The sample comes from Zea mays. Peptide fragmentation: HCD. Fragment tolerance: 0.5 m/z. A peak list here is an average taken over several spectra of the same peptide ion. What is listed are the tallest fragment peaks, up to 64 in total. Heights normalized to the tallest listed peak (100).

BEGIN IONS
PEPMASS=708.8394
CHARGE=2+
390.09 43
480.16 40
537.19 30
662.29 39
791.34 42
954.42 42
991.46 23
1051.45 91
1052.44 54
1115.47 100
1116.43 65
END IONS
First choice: SLTPYEFVEGM(ox)K 60%
Explained peaks: {"y4": 480.16, "y9": 1115.47, "y9 isotope": 1116.43}